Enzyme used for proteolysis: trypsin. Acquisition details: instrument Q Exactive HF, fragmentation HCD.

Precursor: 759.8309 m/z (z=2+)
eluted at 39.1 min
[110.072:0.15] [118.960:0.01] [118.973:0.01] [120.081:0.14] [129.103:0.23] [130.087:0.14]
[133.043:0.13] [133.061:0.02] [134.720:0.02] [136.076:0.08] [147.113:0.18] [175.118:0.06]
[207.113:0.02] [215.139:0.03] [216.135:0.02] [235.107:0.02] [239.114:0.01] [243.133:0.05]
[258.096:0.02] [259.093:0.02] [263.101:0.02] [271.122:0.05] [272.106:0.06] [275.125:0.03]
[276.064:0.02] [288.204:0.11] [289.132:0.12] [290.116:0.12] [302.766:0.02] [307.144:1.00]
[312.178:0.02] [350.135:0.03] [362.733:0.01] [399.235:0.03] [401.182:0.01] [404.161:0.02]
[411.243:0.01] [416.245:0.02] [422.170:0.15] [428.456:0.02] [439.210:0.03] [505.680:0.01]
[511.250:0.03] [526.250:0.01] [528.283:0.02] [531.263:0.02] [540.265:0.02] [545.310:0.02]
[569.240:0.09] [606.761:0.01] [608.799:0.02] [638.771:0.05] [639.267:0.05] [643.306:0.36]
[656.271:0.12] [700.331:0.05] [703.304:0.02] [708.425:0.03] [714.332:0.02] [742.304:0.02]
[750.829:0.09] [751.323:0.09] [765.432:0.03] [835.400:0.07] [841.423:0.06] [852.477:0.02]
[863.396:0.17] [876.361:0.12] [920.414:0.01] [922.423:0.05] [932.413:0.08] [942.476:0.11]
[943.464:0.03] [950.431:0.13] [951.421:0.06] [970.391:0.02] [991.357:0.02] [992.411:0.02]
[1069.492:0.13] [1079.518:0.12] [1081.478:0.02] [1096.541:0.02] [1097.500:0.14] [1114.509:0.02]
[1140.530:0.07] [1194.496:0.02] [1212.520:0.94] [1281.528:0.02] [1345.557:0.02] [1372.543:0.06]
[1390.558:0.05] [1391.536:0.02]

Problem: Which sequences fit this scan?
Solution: LEREDGYSFDC[Carbamidomethyl]K [firm, 99%]

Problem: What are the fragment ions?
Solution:
- Imm-F, 120.081
- y1-H2O, 129.103
- y1-NH3, 130.087
- Imm-C(cam), 133.043
- Imm-Y, 136.076
- y1, 147.113
- internal SF-CO, 207.113
- a2, 215.139
- internal SF, 235.107
- b2, 243.133
- internal FD, 263.101
- internal DC[Carbamidomethyl], 276.064
- y2-H2O, 289.132
- y2-NH3, 290.116
- y2, 307.144
- internal SFD, 350.135
- b3, 399.235
- internal RED, 401.182
- y3-H2O, 404.161
- y3, 422.170
- b4-NH3, 511.250
- b4, 528.283
- y4, 569.240
- b10++, 606.761
- y10++, 638.771
- y10++ iso1, 639.267
- b5, 643.306
- y5, 656.271
- b6, 700.331
- precursor-H2O++, 750.829
- precursor-NH3++, 751.323
- a7, 835.400
- b7, 863.396
- y7, 876.361
- a8, 922.423
- b8-H2O, 932.413
- b8, 950.431
- a9, 1069.492
- b9, 1097.500
- b10-H2O, 1194.496
- b10, 1212.520
- b11, 1372.543